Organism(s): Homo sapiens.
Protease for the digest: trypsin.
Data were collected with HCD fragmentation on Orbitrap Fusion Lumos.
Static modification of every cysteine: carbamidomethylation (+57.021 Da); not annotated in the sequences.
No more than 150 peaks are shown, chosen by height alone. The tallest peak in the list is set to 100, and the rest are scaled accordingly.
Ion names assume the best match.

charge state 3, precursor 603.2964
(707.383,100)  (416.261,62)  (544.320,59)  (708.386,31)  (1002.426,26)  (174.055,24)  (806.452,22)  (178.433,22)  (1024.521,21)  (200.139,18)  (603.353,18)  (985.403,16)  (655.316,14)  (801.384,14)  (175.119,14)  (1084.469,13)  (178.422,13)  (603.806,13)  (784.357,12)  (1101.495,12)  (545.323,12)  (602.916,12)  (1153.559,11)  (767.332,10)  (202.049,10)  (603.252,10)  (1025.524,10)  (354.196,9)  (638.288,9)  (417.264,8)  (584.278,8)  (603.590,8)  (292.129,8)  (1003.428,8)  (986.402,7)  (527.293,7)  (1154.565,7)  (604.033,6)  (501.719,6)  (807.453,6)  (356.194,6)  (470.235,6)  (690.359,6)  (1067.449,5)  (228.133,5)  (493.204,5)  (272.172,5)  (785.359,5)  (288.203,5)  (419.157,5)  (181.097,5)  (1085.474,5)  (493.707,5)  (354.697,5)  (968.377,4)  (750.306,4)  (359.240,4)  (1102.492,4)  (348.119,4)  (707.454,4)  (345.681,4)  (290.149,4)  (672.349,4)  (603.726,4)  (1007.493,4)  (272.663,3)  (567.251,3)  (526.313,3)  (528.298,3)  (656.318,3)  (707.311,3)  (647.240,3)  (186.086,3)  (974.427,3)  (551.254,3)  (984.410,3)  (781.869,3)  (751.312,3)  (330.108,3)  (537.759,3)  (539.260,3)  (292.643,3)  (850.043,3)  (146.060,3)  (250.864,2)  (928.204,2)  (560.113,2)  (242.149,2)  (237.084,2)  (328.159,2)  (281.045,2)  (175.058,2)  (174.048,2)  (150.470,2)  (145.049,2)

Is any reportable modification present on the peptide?
Yes. To be listed: dioxidation on W8.

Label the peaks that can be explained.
[(175.119, "y1"), (288.203, "y2"), (359.240, "y3"), (416.261, "y4"), (544.320, "y5"), (272.663, "y5(2+)"), (707.383, "y6"), (354.196, "y6(2+)"), (806.452, "y7"), (1024.521, "y8"), (1153.559, "y9"), (228.133, "b2"), (356.194, "b3"), (470.235, "b4"), (584.278, "b5"), (655.316, "b6"), (784.357, "b7"), (1002.426, "b8"), (1101.495, "b9"), (527.293, "y5-NH3"), (690.359, "y6-NH3"), (345.681, "y6-NH3(2+)"), (1007.493, "y8-NH3"), (781.869, "y13-H2O(2+)"), (567.251, "b5-NH3"), (638.288, "b6-NH3"), (767.332, "b7-NH3"), (984.410, "b8-H2O"), (985.403, "b8-NH3"), (1084.469, "b9-NH3"), (200.139, "a2"), (974.427, "a8"), (186.086, "int(NA)"), (242.149, "int(LQ)"), (292.129, "int(YQ)"), (330.108, "int(EW(+31.99)-H2O)"), (348.119, "int(EW(+31.99))"), (419.157, "int(AEW(+31.99))"), (354.697, "y6(2+)+i"), (417.264, "y4+i"), (528.298, "y5-NH3+i"), (545.323, "y5+i"), (656.318, "b6+i"), (708.386, "y6+i"), (785.359, "b7+i"), (807.453, "y7+i"), (986.402, "b8-NH3+i"), (1003.428, "b8+i"), (1025.524, "y8+i"), (1085.474, "b9-NH3+i"), (1102.492, "b9+i"), (1154.565, "y9+i")]

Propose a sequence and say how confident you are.
NLQNNAEW(+31.99)VYQGAIR
Estimated confidence: 90%

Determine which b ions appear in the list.
b2, b3, b4, b5, b6, b7, b8 and b9.

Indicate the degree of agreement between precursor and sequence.
Compared with the calculated m/z (603.2956), the error amounts to +1.4 ppm.

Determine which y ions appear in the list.
y1, y2, y3, y4, y5, y6, y7, y8 and y9.